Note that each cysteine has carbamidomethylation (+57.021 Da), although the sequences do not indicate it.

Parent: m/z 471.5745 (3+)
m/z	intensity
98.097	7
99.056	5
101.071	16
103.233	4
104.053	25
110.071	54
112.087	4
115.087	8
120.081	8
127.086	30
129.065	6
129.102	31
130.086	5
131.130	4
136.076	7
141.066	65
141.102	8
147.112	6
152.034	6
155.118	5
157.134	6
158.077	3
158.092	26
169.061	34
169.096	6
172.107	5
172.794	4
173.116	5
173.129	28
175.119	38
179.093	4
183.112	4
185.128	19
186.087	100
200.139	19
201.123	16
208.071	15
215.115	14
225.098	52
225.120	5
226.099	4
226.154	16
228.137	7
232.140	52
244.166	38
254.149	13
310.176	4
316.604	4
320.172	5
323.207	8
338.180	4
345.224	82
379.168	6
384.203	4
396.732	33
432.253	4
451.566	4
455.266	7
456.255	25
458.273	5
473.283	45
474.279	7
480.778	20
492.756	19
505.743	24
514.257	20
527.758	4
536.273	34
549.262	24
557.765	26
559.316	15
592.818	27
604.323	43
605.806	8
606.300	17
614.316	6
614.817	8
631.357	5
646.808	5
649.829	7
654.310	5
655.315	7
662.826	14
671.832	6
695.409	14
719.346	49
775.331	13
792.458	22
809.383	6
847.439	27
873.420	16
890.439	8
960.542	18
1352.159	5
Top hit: (carb)-ANISHKDMQLGR
Est. probability: 0.95
Chemical formula: C57H97N21O19S | Observed mass: 1411.702 Da | Order taken from the database: none
Peak assignments: y1 at 175.119, y2 at 232.140, y3 at 345.224, y3^2 at 173.116, y4 at 473.283, y5 at 604.323, y6 at 719.346, y7 at 847.439, y8^2 at 492.756, y9^2 at 536.273, y10^2 at 592.818, y11^2 at 649.829, b7 at 809.383, y1-NH3 at 158.092, y2-NH3 at 215.115, y4-NH3 at 456.255, y9-NH3^2 at 527.758, int. ISH-H2O at 320.172, int. ISH at 338.180, immonium Q at 101.071, immonium M at 104.053, immonium H at 110.071, immonium R-NH3 at 112.087

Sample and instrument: Material from Homo sapiens was analysed. Sample conditions: strain: LoVo. Protein cleavage by trypsin. The technique used to fragment the peptides was HCD.